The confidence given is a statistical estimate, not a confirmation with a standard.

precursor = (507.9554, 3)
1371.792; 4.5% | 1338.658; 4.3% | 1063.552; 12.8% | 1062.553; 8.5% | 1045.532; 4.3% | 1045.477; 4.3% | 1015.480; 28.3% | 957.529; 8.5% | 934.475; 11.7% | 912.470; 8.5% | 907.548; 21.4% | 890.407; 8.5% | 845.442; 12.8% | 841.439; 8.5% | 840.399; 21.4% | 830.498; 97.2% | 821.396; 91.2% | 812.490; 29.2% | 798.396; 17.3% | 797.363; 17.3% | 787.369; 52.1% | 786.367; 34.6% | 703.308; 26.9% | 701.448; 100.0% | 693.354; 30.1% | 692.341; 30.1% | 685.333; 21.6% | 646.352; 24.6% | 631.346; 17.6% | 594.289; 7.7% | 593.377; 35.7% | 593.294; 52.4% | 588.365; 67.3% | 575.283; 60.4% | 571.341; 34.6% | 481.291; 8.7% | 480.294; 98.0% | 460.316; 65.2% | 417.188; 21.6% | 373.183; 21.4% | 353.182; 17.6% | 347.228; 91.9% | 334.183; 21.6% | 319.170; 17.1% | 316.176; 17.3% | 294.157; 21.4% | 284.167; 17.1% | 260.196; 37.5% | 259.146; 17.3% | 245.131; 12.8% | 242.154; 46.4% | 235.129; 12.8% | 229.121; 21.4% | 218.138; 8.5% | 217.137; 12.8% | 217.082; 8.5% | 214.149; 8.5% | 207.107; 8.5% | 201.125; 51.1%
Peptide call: KFTESVELQISLK, probability 99%
Calculated mass: 1520.8450 Da | Precursor error: -0.4 ppm | Matched intensity: 46% | Neutral mass: 1520.844 Da
Peaks accounted for: 701.448 -> y6, 830.498 -> y7, 347.228 -> y3, 821.396 -> b7, 588.365 -> y5, 460.316 -> y4, 575.283 -> b5-H2O, 593.294 -> b5, 260.196 -> y2, 571.341 -> y5-NH3, 812.490 -> y7-H2O, 259.146 -> b2-NH3, 934.475 -> b8, 217.082 -> internal-ES, 1062.553 -> b9, 1045.532 -> b9-NH3

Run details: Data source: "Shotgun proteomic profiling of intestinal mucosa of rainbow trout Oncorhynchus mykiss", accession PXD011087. Sampled organism(s): Oncorhynchus mykiss. The sample: material: posterior intestinal mucosa; treatment: Yersinia ruckeri biotype 2 (A7959-11) bath exposure; time: 3 days post exposure; extract: FASP tryptic digest. The peptides result from digestion with trypsin. Data acquired on TripleTOF 5600.